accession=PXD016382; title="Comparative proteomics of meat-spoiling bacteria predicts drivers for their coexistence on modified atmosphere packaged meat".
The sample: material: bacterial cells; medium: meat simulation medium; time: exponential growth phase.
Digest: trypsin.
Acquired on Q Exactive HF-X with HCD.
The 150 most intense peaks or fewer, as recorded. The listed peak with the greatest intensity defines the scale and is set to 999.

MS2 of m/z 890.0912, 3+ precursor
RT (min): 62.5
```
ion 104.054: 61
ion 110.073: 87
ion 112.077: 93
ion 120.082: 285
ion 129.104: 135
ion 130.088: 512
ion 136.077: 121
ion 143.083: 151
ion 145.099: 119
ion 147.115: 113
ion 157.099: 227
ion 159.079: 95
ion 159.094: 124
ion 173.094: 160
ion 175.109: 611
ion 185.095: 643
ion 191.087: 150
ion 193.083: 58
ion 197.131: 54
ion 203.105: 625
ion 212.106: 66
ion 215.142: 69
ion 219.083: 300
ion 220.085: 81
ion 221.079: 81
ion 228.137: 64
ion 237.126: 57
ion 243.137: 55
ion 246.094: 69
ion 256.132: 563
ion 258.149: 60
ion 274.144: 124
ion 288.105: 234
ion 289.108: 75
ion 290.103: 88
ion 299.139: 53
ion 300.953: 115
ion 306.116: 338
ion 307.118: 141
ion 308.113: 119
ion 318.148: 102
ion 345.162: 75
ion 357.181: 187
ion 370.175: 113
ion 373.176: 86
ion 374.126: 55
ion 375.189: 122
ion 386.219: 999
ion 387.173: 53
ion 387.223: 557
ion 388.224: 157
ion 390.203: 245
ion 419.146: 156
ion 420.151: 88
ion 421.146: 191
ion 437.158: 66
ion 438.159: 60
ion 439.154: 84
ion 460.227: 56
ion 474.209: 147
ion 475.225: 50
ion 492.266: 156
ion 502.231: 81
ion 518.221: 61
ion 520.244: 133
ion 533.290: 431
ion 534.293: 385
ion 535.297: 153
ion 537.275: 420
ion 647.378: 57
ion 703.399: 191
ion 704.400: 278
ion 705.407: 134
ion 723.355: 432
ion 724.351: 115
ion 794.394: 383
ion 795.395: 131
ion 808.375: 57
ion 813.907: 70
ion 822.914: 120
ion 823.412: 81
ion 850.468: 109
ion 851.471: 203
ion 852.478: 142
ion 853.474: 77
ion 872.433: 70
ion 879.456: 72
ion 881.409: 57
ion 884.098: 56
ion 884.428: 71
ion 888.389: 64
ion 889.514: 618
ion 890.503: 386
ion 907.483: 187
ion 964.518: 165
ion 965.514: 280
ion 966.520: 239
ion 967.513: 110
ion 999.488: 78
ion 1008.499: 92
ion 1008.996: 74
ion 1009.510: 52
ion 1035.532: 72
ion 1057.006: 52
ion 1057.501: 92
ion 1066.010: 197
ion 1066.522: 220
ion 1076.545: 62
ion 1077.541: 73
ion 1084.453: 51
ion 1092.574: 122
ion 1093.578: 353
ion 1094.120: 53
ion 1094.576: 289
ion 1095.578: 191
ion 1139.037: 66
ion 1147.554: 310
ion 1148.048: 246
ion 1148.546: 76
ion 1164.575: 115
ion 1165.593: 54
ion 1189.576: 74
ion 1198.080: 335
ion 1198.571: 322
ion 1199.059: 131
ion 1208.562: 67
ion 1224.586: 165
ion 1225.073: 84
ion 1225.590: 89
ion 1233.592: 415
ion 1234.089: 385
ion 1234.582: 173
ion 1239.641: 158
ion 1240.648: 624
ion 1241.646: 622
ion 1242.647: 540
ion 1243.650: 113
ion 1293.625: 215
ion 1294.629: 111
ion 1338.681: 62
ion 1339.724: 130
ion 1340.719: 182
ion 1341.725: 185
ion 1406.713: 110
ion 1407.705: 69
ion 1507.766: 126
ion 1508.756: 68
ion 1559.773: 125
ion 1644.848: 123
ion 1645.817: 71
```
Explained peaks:
147.12  y1 +K
390.20  y3 +NE
537.28  y4 +F
723.36  y5 +W
794.39  y6 +A
907.48  y7 +L
1035.53  y8 +Q
1164.58  y9 +E
1293.63  y10 +E
1406.71  y11 +I
1507.77  y12 +T
1644.85  y13 +H
822.91  y13^2+
879.46  y14^2+ +I
1008.50  y16^2+ +EE
1066.01  y17^2+ +D
1147.55  y18^2+ +Y
1198.08  y19^2+ +T
1233.59  y20^2+ +A
203.11  b2 +TT
274.14  b3 +A
375.19  b4 +T
881.41  b15^2+
129.10  y1-H2O
130.09  y1-NH3
258.15  y2-H2O
373.18  y3-NH3
813.91  y13-H2O^2+
999.49  y16-H2O^2+
1057.01  y17-H2O^2+
1139.04  y18-NH3^2+
1189.58  y19-NH3^2+
1224.59  y20-H2O^2+
185.10  b2-H2O
256.13  b3-H2O
357.18  b4-H2O
520.24  b5-H2O
808.38  b14-H2O^2+
1057.50  b18-H2O^2+
175.11  a2
884.10  parent-H2O^3+
145.10  internal TA-CO
173.09  internal TA
197.13  internal TI-H2O
215.14  internal TI
243.14  internal EI
374.13  internal DEE
110.07  H immonium
120.08  F immonium
136.08  Y immonium
159.09  W immonium
724.35  y5 iso1
795.40  y6 iso1
823.41  y13^2+ iso1
884.43  parent-H2O^3+ iso1
1009.00  y16^2+ iso1
1148.05  y18^2+ iso1
1148.55  y18^2+ iso2
1234.09  y20^2+ iso1
1234.58  y20^2+ iso2
1294.63  y10 iso1
1407.71  y11 iso1
ID: TTATYDEEIHTIEEQLAWFNEK
Conf.: probable
Runners-up: nothing close
PTMs: none
Calculated monoisotopic mass: 2667.2340 Da
Precursor error: +6.6 ppm
Intensity explained: 43%
Backbone bonds with an ion: 18 of 21
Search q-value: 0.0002
Species: Carnobacterium maltaromaticum
Observed mass: 2667.252 Da
Order not shown by the fragments: N20-E21